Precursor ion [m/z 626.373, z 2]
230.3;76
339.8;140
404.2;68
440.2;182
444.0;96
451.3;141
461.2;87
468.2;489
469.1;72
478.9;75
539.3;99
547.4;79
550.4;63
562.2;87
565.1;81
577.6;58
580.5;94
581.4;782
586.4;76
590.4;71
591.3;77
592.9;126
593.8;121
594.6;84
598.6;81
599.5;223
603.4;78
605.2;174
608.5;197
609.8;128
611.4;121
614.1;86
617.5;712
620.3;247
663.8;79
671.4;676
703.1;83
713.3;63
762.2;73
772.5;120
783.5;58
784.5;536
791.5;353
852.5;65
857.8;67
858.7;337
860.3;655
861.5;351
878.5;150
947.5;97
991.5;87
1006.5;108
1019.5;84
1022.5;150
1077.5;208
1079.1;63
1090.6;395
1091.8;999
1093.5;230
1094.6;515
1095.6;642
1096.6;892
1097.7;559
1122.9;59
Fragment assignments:
ion	m/z
y4+	461.2
y6+	671.4
y7+	784.5
b1+	468.2
b2+	581.4
b4+	791.5
b5+	878.5
b6+	1006.5
b7+	1077.5
a1+	440.2
parent-H2O++	617.5
b1+ M+1	469.1
Shortlist:
- [TMTpro]-YLPLSQAR (0.99)
Explained intensity: 31%
Backbone bonds with an ion: 6 of 7
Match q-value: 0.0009
Source protein: Methionine synthase (MTR, Q99707)
Residues: 929-936
Taxon: Homo sapiens
Neutral mass: 1250.731 Da
Stretches of unproven order: P3-L4

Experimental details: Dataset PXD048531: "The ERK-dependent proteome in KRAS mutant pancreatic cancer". Origin (species): Homo sapiens. Sample details: material: cultured cells; health: pancreatic ductal adenocarcinoma (KRAS mutant); extract: total peptides (global proteome); multiplexed conditions: SCH772984 1 uM vs vehicle (DMSO), 1 h and 24 h; fraction: 15. The enzyme used for digestion was trypsin. Note that the data were acquired on Orbitrap Fusion Lumos with CID fragmentation. Fragments were measured at unit resolution, so match them within 0.5 m/z.